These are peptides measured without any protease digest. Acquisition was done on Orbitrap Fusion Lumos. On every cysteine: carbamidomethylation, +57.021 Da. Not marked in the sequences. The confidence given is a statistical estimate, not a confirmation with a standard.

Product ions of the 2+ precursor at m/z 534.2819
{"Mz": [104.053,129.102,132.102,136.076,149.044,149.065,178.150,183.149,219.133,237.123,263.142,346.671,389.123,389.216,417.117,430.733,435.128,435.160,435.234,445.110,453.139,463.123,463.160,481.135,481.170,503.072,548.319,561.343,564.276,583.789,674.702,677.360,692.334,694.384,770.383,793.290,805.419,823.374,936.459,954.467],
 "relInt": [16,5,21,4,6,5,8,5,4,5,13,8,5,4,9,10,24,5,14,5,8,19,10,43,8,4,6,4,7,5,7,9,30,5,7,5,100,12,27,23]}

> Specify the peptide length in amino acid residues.
It has 9 residues.

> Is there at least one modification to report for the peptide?
No, none.

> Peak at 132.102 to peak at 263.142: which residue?
Subtraction gives 131.040, which matches the residue mass of methionine (M) (131.040).

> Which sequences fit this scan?
IPSHLEQML
Match confidence: 99%
Also possible: none

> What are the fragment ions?
805.42 [b7]; 692.33 [internal-PSHLEQ]; 936.46 [b8]; 954.47 [y8]; 132.10 [y1]; 104.05 [immonium M]; 435.23 [b4]; 263.14 [y2]; 677.36 [b6]; 564.28 [internal-PSHLE]; 770.38 [y6]; 548.32 [b5]; 183.15 [a2]